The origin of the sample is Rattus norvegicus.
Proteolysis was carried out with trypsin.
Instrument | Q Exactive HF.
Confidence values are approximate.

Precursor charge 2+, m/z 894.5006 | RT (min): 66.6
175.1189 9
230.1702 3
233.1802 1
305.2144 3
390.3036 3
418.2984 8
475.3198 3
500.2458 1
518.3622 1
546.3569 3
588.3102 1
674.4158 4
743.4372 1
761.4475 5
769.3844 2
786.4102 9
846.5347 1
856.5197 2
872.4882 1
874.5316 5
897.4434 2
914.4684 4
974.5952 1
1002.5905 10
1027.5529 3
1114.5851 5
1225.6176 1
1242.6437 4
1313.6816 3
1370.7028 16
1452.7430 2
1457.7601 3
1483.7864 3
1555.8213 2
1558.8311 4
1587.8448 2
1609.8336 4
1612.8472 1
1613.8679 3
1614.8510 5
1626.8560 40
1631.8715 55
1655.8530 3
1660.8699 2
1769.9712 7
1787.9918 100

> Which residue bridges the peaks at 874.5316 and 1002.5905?
gap=128.0589; residue=glutamine (Q); residue mass=128.0586

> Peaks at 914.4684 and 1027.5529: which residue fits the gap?
The observed gap, 113.0845, agrees with the residue mass of leucine or isoleucine (L/I), 113.0841.

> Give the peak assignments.
175.1189: y1 +R; 588.3102: y5; 786.4102: y7 +PT; 914.4684: y8 +Q; 1027.5529: y9 +I; 1114.5851: y10 +S; 1242.6437: y11 +Q; 1313.6816: y12 +A; 1370.7028: y13 +G; 418.2984: b1 +(+304.21)-L; 475.3198: b2 +G; 546.3569: b3 +A; 674.4158: b4 +Q; 761.4475: b5 +S; 874.5316: b6 +I; 1002.5905: b7 +Q; 1613.8679: b13; 500.2458: y4-NH3; 769.3844: y7-NH3; 897.4434: y8-NH3; 1225.6176: y11-NH3; 743.4372: b5-H2O; 856.5197: b6-H2O; 390.3036: a1; 518.3622: a3; 846.5347: a6; 974.5952: a7; 1787.9918: p; 305.2144: tag ion

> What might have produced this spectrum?
1) (+304.21)-LGAQSIQPTANLDR (prob. 99%)

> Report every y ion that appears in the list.
y1, y5, y7, y8, y9, y10, y11, y12 and y13.